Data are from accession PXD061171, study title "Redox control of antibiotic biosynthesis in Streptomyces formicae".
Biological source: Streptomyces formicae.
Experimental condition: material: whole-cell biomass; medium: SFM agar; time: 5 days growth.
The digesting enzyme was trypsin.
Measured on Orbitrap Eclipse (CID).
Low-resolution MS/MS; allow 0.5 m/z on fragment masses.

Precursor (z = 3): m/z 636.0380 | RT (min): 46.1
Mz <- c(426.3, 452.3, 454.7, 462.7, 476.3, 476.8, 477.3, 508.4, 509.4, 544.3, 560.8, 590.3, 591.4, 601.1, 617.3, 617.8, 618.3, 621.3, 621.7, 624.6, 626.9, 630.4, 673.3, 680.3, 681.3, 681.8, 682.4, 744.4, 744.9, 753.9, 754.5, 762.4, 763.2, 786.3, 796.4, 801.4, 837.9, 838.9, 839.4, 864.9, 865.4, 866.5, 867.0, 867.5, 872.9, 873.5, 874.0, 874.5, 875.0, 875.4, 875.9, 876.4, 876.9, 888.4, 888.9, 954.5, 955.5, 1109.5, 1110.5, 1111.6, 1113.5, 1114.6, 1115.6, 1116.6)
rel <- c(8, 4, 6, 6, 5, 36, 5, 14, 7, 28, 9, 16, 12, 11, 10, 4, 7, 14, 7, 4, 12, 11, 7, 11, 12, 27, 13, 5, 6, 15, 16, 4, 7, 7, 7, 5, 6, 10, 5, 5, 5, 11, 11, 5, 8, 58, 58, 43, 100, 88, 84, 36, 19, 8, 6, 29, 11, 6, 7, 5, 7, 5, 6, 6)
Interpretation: (+304.21)-NK(+304.21)TPALEGSPQR, 99%
Modified residues: a TMTpro tag on the N-terminus and a TMTpro tag on K2 | Elemental formula: C70[13C]14H142N20[15N]4O25 | Calculated mass: 1905.0929 Da | Precursor mass error: -0.4 ppm | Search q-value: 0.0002 | Protein's organism: Streptomyces formicae | Precursor neutral mass: 1905.092 Da | Order not shown by the fragments: P4-A5, G8-S9, P10-Q11
Peak annotations: y5 = 544.3, y6 = 673.3, y7 = 786.3, y9 = 954.5, y11^2 = 744.4, b2^2 = 426.3, b3^2 = 476.8, b5^2 = 560.8, b6^2 = 617.3, b7^2 = 681.8, b9^2 = 753.9, b11^2 = 867.0, precursor-18^3 = 630.4, y9 isotope = 955.5